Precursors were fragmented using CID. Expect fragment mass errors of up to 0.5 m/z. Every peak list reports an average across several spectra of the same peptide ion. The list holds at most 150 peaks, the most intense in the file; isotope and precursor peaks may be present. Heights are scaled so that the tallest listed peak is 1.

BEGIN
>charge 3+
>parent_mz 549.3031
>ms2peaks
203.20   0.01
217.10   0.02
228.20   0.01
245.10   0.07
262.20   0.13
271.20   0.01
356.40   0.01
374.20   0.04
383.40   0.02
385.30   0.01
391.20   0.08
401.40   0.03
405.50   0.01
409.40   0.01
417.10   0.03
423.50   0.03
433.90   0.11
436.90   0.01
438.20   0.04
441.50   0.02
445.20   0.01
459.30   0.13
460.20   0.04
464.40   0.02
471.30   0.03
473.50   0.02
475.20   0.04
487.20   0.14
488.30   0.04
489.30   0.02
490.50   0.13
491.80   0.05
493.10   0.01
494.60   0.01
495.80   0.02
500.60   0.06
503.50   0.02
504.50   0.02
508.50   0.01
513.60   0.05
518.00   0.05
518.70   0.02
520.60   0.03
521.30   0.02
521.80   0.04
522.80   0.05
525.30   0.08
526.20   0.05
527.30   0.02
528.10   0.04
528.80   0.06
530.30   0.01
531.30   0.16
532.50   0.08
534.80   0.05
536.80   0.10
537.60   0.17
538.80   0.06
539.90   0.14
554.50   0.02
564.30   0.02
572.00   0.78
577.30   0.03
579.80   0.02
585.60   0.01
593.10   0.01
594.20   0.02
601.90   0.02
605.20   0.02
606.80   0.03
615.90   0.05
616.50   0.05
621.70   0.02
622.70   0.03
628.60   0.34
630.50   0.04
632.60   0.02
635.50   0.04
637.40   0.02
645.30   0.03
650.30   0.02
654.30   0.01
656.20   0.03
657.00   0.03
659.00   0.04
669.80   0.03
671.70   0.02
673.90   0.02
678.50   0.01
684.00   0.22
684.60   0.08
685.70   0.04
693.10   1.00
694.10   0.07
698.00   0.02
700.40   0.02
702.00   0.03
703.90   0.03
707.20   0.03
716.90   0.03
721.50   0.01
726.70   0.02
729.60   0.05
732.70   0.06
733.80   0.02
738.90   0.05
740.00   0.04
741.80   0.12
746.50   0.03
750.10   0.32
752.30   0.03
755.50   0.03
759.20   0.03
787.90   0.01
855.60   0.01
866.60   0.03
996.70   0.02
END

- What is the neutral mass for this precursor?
  It comes to 1644.887 Da, via (m/z − 1.00728) × 3.

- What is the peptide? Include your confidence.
  FNEIYLHLENILK
Confidence: 99%

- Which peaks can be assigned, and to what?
  616.50: y5
729.60: y6
866.60: y7
433.90: y7 2+
490.50: y8 2+
572.00: y9 2+
628.60: y10 2+
693.10: y11 2+
750.10: y12 2+
262.20: b2
391.20: b3
459.30: b7 2+
684.00: y11-H2O 2+
487.20: y4 or b4-NH3

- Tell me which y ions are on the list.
  y5, y6, y7, y8, y9, y10, y11 and y12.